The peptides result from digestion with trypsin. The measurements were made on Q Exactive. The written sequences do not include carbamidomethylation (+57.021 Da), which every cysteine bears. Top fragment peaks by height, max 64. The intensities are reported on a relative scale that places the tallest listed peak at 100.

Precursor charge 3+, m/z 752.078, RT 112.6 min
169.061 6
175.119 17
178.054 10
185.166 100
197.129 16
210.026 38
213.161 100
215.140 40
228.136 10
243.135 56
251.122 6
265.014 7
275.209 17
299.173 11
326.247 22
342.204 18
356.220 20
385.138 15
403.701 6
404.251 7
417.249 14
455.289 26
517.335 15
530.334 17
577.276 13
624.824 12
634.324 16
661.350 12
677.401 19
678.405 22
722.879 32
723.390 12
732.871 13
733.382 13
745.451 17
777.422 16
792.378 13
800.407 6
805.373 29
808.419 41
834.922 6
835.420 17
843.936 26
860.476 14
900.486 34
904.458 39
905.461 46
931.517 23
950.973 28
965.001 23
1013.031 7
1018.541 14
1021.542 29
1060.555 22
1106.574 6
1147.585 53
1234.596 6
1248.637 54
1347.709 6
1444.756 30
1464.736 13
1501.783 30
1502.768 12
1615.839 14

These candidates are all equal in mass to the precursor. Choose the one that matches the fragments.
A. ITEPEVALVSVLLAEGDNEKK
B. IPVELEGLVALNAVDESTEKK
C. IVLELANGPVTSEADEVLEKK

C; IVLELANGPVTSEADEVLEKK. Ion types: b and y; matched: 3 for A, 2 for B and 23 for C.

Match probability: 99%
Matched peaks: 185.166 is a2 | 213.161 is b2 | 243.135 is internal-LE | 1248.637 is y11 | 1147.585 is y10 | 808.419 is y15^2 | 215.140 is internal-LE-CO | 900.486 is y17^2 | 722.879 is y13^2 | 1501.783 is y14 | 1444.756 is y13 | 1021.542 is y19^2 | 455.289 is b4 | 843.936 is y16^2 | 965.001 is y18^2 | 931.517 is y8 | 326.247 is b3 | 1060.555 is y9 | 356.220 is internal-LEL | 342.204 is internal-VLE | 745.451 is y6 | 275.209 is y2 | 835.420 is y16-NH3^2 | 197.129 is internal-PV | 517.335 is y4 | 1615.839 is y15 | 860.476 is y7 | 624.824 is y11^2 | 299.173 is internal-LAN | 1013.031 is y19-NH3^2 | 404.251 is y3 | 1347.709 is y12 | 834.922 is y16-H2O^2